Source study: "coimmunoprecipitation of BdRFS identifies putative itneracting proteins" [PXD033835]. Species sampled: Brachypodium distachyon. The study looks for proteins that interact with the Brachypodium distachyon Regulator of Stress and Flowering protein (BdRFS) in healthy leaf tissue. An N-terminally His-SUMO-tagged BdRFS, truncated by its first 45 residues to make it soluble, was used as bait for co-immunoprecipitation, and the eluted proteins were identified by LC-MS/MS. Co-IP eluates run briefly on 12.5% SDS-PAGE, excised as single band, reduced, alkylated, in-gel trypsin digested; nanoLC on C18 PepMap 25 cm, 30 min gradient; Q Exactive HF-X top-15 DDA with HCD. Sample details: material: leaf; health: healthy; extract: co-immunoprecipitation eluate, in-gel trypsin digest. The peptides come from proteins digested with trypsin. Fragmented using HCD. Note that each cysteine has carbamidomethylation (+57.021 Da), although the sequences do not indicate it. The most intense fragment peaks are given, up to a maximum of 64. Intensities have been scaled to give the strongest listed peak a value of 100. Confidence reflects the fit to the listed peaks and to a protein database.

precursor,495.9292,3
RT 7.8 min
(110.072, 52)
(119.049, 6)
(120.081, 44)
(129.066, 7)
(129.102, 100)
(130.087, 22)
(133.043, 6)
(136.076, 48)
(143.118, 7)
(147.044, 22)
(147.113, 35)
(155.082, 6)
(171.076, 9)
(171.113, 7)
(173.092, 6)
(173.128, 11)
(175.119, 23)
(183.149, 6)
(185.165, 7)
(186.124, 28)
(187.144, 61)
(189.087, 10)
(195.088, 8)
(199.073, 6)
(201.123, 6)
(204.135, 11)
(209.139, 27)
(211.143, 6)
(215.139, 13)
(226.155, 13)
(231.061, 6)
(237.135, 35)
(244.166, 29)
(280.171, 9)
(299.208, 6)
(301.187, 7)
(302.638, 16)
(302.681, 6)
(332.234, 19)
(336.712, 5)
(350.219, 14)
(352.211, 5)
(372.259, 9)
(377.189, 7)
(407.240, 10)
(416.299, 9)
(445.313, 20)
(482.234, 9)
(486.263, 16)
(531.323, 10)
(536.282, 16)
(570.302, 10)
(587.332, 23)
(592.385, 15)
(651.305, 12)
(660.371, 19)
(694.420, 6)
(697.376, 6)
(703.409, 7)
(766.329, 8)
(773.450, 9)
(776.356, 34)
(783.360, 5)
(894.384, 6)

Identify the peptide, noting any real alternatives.
HVIGEDDQFIGKK - 99%

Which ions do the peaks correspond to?
- 110.072: imm H
- 120.081: imm F
- 129.102: y1-H2O
- 130.087: y1-NH3
- 147.113: y1
- 209.139: a2
- 237.135: b2
- 299.208: internal-IGK
- 332.234: y3
- 350.219: b3
- 352.211: y6-NH3^2+
- 407.240: b4
- 445.313: y4
- 536.282: b5
- 592.385: y5
- 651.305: b6
- 703.409: y6-NH3
- 766.329: b7
- 894.384: b8

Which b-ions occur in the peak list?
b2, b3, b4, b5, b6, b7 and b8.

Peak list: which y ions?
y1, y3, y4 and y5.